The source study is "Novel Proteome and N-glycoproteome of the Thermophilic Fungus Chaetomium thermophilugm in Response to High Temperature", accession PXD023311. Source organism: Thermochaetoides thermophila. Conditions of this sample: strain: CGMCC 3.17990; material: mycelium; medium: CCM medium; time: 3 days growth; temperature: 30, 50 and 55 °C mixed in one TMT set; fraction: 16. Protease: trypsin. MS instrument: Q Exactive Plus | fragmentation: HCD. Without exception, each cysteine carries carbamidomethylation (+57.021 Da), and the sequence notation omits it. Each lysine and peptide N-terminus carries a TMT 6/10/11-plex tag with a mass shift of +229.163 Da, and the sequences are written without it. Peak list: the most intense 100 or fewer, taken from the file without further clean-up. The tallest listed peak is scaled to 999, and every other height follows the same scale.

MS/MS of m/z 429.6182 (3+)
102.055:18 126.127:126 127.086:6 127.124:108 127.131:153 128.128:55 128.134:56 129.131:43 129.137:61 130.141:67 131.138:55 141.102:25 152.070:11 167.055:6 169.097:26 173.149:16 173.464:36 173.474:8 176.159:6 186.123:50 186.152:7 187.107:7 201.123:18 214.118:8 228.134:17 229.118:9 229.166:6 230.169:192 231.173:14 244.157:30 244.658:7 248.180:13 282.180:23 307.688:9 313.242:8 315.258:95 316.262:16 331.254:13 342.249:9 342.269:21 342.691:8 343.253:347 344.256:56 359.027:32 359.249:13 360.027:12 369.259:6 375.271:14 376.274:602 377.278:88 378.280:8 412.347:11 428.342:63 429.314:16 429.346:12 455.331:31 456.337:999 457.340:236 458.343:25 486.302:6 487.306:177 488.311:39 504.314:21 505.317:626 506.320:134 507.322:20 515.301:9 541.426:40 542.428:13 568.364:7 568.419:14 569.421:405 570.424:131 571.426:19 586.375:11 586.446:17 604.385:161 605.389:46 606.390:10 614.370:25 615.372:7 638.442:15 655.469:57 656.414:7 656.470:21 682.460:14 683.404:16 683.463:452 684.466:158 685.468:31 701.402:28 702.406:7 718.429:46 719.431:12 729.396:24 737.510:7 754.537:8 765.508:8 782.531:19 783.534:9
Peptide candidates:
1) ILINVEK, probability 99%
Modified residues: only the fixed ones
Formula: C54[13C]8H109N11[15N]2O15
Calculated mass: 1285.8375 Da
Intensity explained: 91%
Bond coverage: 6 of 6
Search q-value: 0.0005
Protein match: L-lactate dehydrogenase (cytochrome) (CTHT_0032370, G0S561)
Protein positions: 157-163
Taxon: Chaetomium thermophilum
Precursor neutral mass: 1285.833 Da
Order not fixed by the main ion series: none
Labelled peaks: 102.055 Imm-E; 126.127 tag reporter; 127.124 tag reporter; 127.131 tag reporter; 128.128 tag reporter; 128.134 tag reporter; 129.131 tag reporter; 129.137 tag reporter; 130.141 tag reporter; 131.138 tag reporter; 186.123 int(NV-CO); 201.123 int(VE-CO); 214.118 int(NV); 228.134 int(IN); 229.118 int(VE); 230.169 tag ion; 231.173 tag ion 13C; 244.157 y(2)-H2O++; 244.658 y(2)-H2O++ 13C; 315.258 a(1); 316.262 a(1) 13C; 343.253 b(1); 344.256 b(1) 13C; 359.249 y(1)-NH3; 376.274 y(1); 377.278 y(1) 13C; 378.280 y(1) 13C2; 456.337 b(2); 457.340 b(2) 13C; 458.343 b(2) 13C2; 487.306 y(2)-H2O; 488.311 y(2)-H2O 13C; 505.317 y(2); 506.320 y(2) 13C; 507.322 y(2) 13C2; 541.426 a(3); 542.428 a(3) 13C; 569.421 b(3); 570.424 b(3) 13C; 571.426 b(3) 13C2; 586.375 y(3)-H2O; 604.385 y(3); 605.389 y(3) 13C; 606.390 y(3) 13C2; 655.469 a(4); 656.470 a(4) 13C; 683.463 b(4); 684.466 b(4) 13C; 685.468 b(4) 13C2; 701.402 y(4)-NH3; 702.406 y(4)-NH3 13C; 718.429 y(4); 719.431 y(4) 13C; 754.537 a(5); 765.508 b(5)-NH3; 782.531 b(5); 783.534 b(5) 13C